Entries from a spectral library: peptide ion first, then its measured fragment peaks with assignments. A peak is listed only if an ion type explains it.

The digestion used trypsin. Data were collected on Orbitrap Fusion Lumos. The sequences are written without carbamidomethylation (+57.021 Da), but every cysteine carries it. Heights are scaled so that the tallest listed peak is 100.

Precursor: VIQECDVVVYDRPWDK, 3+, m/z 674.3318
185.165	39	a2
213.160	8	b2
276.065	13	int CD
375.133	11	int CDV
387.098	10	int ECD-H2O
405.108	5	int ECD
533.166	5	int QECD
545.272	10	y4
701.372	21	y5
816.398	19	y6
979.462	85	y7
1078.531	100	y8
1177.599	81	y9
1276.669	24	y10
1391.697	22	y11
1551.727	32	y12
1680.759	13	y13
1790.811	38	y14-H2O
Confidence: 99%

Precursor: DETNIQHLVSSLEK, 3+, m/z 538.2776
147.112	31	y1
216.097	31	int TN
217.082	100	a2
245.077	43	b2
258.145	17	y2-H2O
511.785	16	y9-H2O++
563.305	40	y5
662.370	54	y6
775.458	43	y7
912.513	99	y8
1023.551	55	y9-NH3
1040.569	21	y9
1153.662	23	y10
1267.690	34	y11
1368.750	65	y12
Confidence: 99%

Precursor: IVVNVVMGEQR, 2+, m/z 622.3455
175.119	20	y1
185.165	48	a2
213.160	42	b2
214.119	19	int VN
286.155	17	y2-NH3
303.178	11	y2
313.187	18	int VVN
426.271	9	b4
489.242	21	y4
620.284	45	y5
719.351	80	y6
818.420	36	y7
932.460	75	y8
1014.497	8	y9-NH3
1031.531	100	y9
1130.598	12	y10
Confidence: 99%